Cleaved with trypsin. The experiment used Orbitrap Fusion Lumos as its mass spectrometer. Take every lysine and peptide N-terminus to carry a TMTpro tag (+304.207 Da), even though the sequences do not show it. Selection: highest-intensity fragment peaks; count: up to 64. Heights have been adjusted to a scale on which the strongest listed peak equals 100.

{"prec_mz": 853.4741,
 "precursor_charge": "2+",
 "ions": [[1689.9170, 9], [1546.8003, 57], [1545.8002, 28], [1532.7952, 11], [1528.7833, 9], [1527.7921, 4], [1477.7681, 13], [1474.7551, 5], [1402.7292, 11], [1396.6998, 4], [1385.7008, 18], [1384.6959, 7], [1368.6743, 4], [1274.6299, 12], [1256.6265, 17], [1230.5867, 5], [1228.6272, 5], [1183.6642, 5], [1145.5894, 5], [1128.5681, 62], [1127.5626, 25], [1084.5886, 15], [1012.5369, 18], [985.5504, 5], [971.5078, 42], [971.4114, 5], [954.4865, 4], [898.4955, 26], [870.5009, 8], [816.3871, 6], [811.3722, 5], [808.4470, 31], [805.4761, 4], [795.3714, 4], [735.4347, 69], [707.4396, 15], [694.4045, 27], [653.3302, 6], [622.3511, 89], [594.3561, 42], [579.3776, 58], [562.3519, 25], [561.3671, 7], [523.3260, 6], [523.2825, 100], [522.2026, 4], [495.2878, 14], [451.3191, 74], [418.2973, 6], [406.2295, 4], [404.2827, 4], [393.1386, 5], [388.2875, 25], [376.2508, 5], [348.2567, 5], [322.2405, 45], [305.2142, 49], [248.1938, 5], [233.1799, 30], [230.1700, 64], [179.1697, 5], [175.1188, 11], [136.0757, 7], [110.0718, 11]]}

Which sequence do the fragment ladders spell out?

Neutral mass 1704.934 Da (precursor m/z 853.4741, 2+).

y ladder, starting at 19.018 for water plus a proton, read from the C-terminus:
y1 451.3191: +432.3013 = K(+304.21)
y2 579.3776: +128.0585 = Q
y3 694.4045: +115.0269 = D
y4 808.4470: +114.0425 = N
y5 971.5078: +163.0608 = Y
y6 1084.5886: +113.0808 = L/I
y7 1183.6642: +99.0756 = V
Whole peptide (MH+) minus the last y ion: 522.28 = a mass that would fit A + M(+15.99), or M + S, after taking off the terminal +304.21

We read the b series from the N-terminus, starting from a proton (1.007):
b(n) 523.2825: +522.2752 = a mass that would fit A + M(+15.99), or M + S, after taking off the terminal +304.21
b(n) 622.3511: +99.0686 = V
b(n) 735.4347: +113.0836 = L/I
b(n) 898.4955: +163.0608 = Y
b(n) 1012.5369: +114.0414 = N
b(n) 1127.5626: +115.0257 = D
From the last b ion to the whole peptide (MH+, less water): 560.37 = a mass that would fit K(+304.21) + Q

The steps fix [522.2752]VLYNDQK, where a mass stands for residues that they leave open. Each L may be isoleucine.

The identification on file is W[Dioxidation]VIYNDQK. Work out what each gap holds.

522.2752 = [TMTpro]-W[Dioxidation] (calculated 522.276)
Calculated mass 1704.933 Da; observed 1704.934 Da.

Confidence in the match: 0.90
Identified fragments: {"b1": 523.2825, "b2": 622.3511, "y1": 451.3191, "b3": 735.4347, "y2": 579.3776, "cleaved tag": 305.2142, "a2": 594.3561, "y5": 971.5078, "y4": 808.4470, "y3": 694.4045, "b4": 898.4955, "y2-17": 562.3519, "b6": 1127.5626, "b5": 1012.5369, "a3": 707.4396, "y6": 1084.5886, "a1": 495.2878, "a4": 870.5009, "y2-18": 561.3671, "Y immonium": 136.0757, "y7": 1183.6642, "internal-YND": 393.1386, "y5-17": 954.4865}